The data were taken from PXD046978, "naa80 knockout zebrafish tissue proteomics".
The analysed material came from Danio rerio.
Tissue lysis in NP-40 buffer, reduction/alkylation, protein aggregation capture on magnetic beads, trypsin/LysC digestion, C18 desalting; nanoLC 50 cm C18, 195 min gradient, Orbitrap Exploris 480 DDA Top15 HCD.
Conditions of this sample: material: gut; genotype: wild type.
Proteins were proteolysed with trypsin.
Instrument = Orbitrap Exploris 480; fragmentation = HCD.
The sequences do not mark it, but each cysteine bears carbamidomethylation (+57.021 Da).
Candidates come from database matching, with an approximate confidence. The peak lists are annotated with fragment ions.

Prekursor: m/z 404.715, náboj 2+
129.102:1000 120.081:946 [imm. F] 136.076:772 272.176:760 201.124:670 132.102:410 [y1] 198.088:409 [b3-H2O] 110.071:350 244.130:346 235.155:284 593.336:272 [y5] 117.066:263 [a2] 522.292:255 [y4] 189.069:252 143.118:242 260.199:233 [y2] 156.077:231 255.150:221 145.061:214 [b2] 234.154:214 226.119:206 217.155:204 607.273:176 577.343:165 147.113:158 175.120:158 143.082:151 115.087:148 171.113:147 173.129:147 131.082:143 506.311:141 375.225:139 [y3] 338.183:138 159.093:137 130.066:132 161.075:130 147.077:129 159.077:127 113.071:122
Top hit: GSAAFDKL (99%)
Modified residues: none | Formula: C36H57N9O12 | Calculated monoisotopic mass: 807.4127 Da | Explained intensity: 28% | Bonds covered: 6 of 7 | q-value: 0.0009 | Measured neutral mass: 807.415 Da | Peptide ends: one end was not made by the enzyme | Residues whose order the peaks leave open: G1-S2